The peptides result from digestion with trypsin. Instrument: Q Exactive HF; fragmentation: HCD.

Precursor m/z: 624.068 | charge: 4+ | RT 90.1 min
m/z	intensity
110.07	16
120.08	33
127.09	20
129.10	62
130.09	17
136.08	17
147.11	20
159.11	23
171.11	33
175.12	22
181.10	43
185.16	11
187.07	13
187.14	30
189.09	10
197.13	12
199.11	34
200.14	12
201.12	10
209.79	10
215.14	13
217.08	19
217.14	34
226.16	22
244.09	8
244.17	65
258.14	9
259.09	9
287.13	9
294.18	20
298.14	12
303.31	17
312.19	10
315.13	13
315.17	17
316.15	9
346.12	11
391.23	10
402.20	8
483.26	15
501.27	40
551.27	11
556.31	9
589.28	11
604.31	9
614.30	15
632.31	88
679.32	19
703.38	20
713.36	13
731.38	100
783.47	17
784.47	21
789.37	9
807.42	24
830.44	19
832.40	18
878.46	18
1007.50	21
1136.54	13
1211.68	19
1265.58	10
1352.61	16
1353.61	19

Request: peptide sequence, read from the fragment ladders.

Precursor neutral mass is 2492.243 Da (m/z 624.068, charge state 4+).

Reading from the C-terminal end, the y series starts at water plus a proton (19.018):
y1 147.11: +128.09 = K
y2 244.17: +97.06 = P
y3 391.23: +147.06 = F
y4 551.27: +160.04 = C(+57.02)
y5 679.32: +128.05 = Q
y6 807.42: +128.10 = K
y7 878.46: +71.04 = A
y8 1007.50: +129.04 = E
y9 1136.54: +129.04 = E
y10 1265.58: +129.04 = E
y11 1352.61: +87.03 = S
Delta mass, final y ion to intact peptide (MH+): 1140.64 = a gap of unknown composition

b ions in order from the N-terminus, measured from a proton (1.007):
b? 315.17: +314.16 = tentatively K + W, order unknown
b? 402.20: +87.03 = S
b? 501.27: +99.07 = V
b? 632.31: +131.04 = M
b? 731.38: +99.07 = V
b? 830.44: +99.06 = V

The complement of y 1352.61 lies 311.21 from b 830.44: a gap of unknown composition

Combined: [314.16]SVMVV[311.21]SEEEAKQC[Carbamidomethyl]FPK. These steps give only the mass of each gap.

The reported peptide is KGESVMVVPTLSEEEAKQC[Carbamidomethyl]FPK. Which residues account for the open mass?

314.16 = KGE (calculated 314.159)
311.21 = PTL (calculated 311.185)
The whole peptide comes to 2492.229 Da, against 2492.243 measured.

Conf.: 99%
Assigned peaks:
ion	m/z
y1	147.11
y2	244.17
y3	391.23
y4	551.27
y5	679.32
y6	807.42
y7	878.46
y8	1007.50
y9	1136.54
y10	1265.58
y11	1352.61
y14 2+	832.40
b3	315.17
b4	402.20
b5	501.27
b6	632.31
b7	731.38
b8	830.44
y1-H2O	129.10
y1-NH3	130.09
y2-H2O	226.16
b3-NH3	298.14
b5-H2O	483.26
b6-H2O	614.30
b7-H2O	713.36
a6	604.31
a7	703.38
PT-CO internal	171.11
PT-H2O internal	181.10
GE internal	187.07
TL-CO internal	187.14
ES-CO internal	189.09
VP internal	197.13
PT internal	199.11
AK internal	200.14
LS internal	201.12
TL internal	215.14
ES internal	217.08
EE internal	259.09
PTL-H2O internal	294.18
PTL internal	312.19
ESV internal	316.15
SEE internal	346.12
imm(F)	120.08
y11 iso1	1353.61